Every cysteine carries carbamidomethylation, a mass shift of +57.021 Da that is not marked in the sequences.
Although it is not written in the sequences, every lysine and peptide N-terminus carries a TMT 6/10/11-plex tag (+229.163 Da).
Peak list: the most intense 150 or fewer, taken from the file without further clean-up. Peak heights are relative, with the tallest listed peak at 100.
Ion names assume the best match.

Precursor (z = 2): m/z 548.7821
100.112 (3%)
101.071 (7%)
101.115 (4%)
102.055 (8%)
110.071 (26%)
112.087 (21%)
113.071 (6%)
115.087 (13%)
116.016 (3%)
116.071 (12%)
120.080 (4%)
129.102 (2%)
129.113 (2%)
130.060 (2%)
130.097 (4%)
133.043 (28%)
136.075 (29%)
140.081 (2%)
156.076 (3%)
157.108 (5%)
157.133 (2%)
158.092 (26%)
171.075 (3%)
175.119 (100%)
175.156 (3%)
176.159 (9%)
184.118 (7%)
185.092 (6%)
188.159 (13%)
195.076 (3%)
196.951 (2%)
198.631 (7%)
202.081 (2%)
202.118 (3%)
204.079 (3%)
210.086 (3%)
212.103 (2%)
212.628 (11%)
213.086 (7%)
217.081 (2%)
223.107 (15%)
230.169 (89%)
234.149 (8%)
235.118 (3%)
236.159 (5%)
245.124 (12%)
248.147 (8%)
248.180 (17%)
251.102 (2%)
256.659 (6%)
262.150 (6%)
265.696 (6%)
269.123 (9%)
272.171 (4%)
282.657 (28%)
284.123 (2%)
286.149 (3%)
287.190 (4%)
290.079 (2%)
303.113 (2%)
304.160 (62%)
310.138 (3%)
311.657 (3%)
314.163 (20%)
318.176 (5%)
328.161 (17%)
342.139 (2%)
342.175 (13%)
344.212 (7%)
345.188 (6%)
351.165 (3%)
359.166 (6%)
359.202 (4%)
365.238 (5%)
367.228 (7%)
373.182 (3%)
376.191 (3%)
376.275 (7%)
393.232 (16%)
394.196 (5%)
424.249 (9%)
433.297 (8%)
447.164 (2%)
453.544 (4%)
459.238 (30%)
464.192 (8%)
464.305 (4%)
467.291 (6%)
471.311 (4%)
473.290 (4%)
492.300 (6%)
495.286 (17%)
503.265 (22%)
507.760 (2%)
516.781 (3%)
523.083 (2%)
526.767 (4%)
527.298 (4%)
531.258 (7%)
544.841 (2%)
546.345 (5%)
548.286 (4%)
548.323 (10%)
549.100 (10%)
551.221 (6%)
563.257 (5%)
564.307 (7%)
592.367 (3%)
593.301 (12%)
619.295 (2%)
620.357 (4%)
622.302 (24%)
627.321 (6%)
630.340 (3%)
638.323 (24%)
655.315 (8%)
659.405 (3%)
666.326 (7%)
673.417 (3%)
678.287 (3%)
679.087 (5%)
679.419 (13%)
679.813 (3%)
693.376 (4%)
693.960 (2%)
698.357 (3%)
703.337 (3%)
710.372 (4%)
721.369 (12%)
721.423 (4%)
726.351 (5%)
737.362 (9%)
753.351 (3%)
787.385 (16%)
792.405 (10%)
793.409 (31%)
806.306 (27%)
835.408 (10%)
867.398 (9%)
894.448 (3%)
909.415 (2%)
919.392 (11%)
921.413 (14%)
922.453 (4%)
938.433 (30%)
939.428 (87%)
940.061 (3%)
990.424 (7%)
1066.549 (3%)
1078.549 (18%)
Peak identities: 112.087 R-NH3 immonium, 129.113 R immonium, 136.075 Y immonium, 157.108 y1-H2O, 158.092 y1-NH3, 175.119 y1, 230.169 whole tag, 245.124 y2-NH3, 262.150 y2, 344.212 b1, 359.166 y3-NH3, 376.191 y3, 459.238 b2, 622.302 b3, 638.323 y5, 693.376 a4, 721.369 b4, 753.351 y6, 835.408 b5
Ranked matches: {"NDYVNSR": "99%"}
Formula: C43[13C]4H74N13[15N]O16; Calculated monoisotopic mass: 1095.5512 Da; Matched intensity: 28%; Cleavages seen: 6 of 6; From protein: Rab-GAP TBC domain-containing protein (NEMVEDRAFT_v1g127026, A7SQ40); Neutral mass: 1095.550 Da

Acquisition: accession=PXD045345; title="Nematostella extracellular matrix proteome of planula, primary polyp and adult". The material is from Nematostella vectensis. Conditions of this sample: material: decellularized mesoglea (extracellular matrix). Protease: trypsin. Acquisition was done on Q Exactive.